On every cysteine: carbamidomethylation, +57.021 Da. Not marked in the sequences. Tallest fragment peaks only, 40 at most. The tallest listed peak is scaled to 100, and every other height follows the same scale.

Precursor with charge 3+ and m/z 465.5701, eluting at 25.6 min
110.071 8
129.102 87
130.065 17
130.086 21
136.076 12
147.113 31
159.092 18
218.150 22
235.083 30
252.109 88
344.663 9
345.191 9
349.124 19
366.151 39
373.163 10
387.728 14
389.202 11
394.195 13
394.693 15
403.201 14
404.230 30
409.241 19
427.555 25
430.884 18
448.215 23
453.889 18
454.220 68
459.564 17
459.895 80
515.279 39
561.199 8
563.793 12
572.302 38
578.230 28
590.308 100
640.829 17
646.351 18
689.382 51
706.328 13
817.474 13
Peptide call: NHNPDKVWWAK (0.99)
Theoretical neutral mass: 1393.6891 Da; Precursor mass error: -0.5 ppm; Share of listed intensity explained: 82%; Precursor neutral mass: 1393.688 Da; Residues whose order the peaks leave open: P4-D5
Assigned peaks:
147.113	y1+ +K
218.150	y2+ +A
404.230	y3+ +W
590.308	y4+ +W
689.382	y5+ +V
345.191	y5++
817.474	y6+ +K
409.241	y6++
515.279	y8++ +PD
572.302	y9++ +N
640.829	y10++ +H
427.555	y10+++
252.109	b2+ +NH
366.151	b3+ +N
578.230	b5+ +PD
706.328	b6+ +K
403.201	b7++ +V
129.102	y1-H2O+
130.086	y1-NH3+
563.793	y9-NH3++
235.083	b2-NH3+
349.124	b3-NH3+
561.199	b5-NH3+
344.663	b6-H2O++
394.195	b7-H2O++
394.693	b7-NH3++
459.564	p-H2O+++
459.895	p-NH3+++
373.163	int(WW)
110.071	imm H
159.092	imm W

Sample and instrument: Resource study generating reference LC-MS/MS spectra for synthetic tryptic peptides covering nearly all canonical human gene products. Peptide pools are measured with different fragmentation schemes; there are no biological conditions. Recorded for this sample: run type: standard. Precursors were fragmented using HCD. Material: synthetic peptides.